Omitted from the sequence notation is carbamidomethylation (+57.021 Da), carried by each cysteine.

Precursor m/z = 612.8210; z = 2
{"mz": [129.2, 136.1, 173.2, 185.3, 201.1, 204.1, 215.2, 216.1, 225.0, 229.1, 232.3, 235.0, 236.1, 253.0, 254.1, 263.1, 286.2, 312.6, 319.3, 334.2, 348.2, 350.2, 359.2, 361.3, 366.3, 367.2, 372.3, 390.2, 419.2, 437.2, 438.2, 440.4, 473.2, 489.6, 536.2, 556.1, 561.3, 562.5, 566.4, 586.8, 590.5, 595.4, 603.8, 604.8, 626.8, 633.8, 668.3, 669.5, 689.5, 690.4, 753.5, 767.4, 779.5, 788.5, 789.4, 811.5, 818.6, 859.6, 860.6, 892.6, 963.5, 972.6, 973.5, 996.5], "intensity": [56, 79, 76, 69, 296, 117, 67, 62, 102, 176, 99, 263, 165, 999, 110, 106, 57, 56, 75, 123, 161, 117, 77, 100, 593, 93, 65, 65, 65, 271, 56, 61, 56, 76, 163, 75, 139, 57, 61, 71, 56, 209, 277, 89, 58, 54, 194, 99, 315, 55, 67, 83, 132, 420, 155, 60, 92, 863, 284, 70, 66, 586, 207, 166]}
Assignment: DHLAVQTVEGR, 0.99
Modified residues: none; Chemical formula: C51H85N17O18; Backbone bonds with an ion: 7 of 10; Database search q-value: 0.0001; Observed mass: 1223.627 Da; Order taken from the database: D1-H2, T7-V8, G10-R11
Assignments: [(232.3, "y2"), (361.3, "y3"), (561.3, "y5"), (689.5, "y6"), (788.5, "y7"), (859.6, "y8"), (972.6, "y9"), (253.0, "b2"), (366.3, "b3"), (437.2, "b4"), (536.2, "b5"), (215.2, "y2-17"), (235.0, "b2-18"), (348.2, "b3-18"), (419.2, "b4-18"), (225.0, "a2"), (603.8, "prec-18^2"), (367.2, "b3 iso1"), (438.2, "b4 iso1"), (562.5, "y5 iso1"), (690.4, "y6 iso1"), (789.4, "y7 iso1"), (860.6, "y8 iso1"), (973.5, "y9 iso1")]

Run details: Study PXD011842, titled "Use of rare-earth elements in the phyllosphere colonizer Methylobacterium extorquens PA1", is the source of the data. Organism of origin: Methylorubrum extorquens PA1. The sample: strain: PA1; material: bacterial cells; setting: in planta (Arabidopsis thaliana phyllosphere). Cleavage enzyme: trypsin. Instrument: Orbitrap Fusion (fragmentation by HCD). Low-resolution MS/MS; allow 0.5 m/z on fragment masses.